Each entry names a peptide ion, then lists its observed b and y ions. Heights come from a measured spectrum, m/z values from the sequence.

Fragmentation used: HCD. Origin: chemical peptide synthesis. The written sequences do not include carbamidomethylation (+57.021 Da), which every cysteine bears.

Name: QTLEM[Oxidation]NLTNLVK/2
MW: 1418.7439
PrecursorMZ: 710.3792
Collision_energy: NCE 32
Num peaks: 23
147.113 100 y1
230.114 64 b2
246.181 74 y2
343.198 14 b3
359.265 28 y3
472.240 6 b4
473.308 49 y4
474.763 11 y8++
539.284 12 y9++
574.356 100 y5
595.826 8 y10++
646.350 3 y11++
687.440 43 y6
733.319 5 b6
801.483 80 y7
947.450 4 b8
948.518 69 y8
1061.493 5 b9
1077.561 65 y9
1174.577 4 b10
1190.645 45 y10
1273.646 2 b11
1291.693 8 y11

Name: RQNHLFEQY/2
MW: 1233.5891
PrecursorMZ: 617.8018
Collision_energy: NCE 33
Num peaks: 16
182.081 20 y1
268.638 42 b4++
285.167 5 b2
310.140 13 y2
325.180 71 b5++
398.714 39 b6++
399.210 22 b3
439.182 2 y3
463.236 63 b7++
527.265 26 b8++
536.269 100 b4
649.353 69 b5
796.421 38 b6
836.394 1 y6
925.464 56 b7
1053.522 5 b8

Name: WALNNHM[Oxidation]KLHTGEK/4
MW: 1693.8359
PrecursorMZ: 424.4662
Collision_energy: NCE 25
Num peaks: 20
147.113 10 y1
258.124 5 b2
286.145 3 y5++
333.177 5 y3
404.205 58 y10+++
421.213 3 b10+++
434.225 12 y4
442.219 8 y11+++
473.903 3 b12+++
479.914 44 y12+++
480.253 31 y8++
503.593 100 y13+++
516.917 5 b13+++
548.782 7 y9++
571.283 7 y5
605.803 5 y10++
631.317 7 b10++
662.825 22 y11++
681.840 8 b11++
719.367 3 y12++

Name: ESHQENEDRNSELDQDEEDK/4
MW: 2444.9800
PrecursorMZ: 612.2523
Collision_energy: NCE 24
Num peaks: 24
147.113 4 y1
262.140 6 y2
354.141 2 b3
382.159 10 y6++
391.182 4 y3
439.672 10 y7++
485.863 10 b12+++
496.214 8 y8++
520.225 15 y4
561.900 8 b14+++
611.242 6 b5
612.589 4 y15+++
620.253 6 b10++
635.252 40 y5
663.769 10 b11++
725.285 10 b6
728.290 100 b12++
763.310 23 y6
767.299 2 b19+++
784.832 35 b13++
796.837 2 y13++
842.346 29 b14++
878.337 33 y7
991.421 6 y8

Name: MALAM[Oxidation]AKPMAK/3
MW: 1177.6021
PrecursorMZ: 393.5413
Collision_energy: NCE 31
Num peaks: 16
147.113 38 y1
203.085 24 b2
218.150 24 y2
223.625 3 y4++
316.169 3 b3
349.190 6 y3
396.709 36 y7++
432.228 76 y8++
446.243 100 y4
488.770 35 y9++
524.288 24 y10++
574.338 24 y5
645.375 46 y6
792.411 24 y7
830.426 3 b8
863.448 35 y8

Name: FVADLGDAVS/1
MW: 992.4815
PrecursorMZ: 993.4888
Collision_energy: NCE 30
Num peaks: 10
205.118 3 y2
247.144 74 b2
318.181 38 b3
433.208 100 b4
546.292 27 b5
561.288 9 y6
603.314 23 b6
718.341 41 b7
789.378 45 b8
888.446 7 b9

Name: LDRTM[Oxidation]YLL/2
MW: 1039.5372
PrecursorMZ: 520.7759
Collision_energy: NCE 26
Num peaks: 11
132.102 20 y1
245.186 14 y2
317.155 7 b5++
398.687 40 b6++
455.229 19 b7++
486.267 1 b4
633.302 22 b5
796.366 100 b6
812.433 2 y6
909.450 42 b7
927.460 3 y7

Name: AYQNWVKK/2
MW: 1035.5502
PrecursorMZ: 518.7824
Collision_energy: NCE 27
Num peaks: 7
147.113 84 y1
235.108 18 b2
275.208 22 y2
401.732 14 y6++
483.264 53 y7++
674.398 25 y5
802.457 100 y6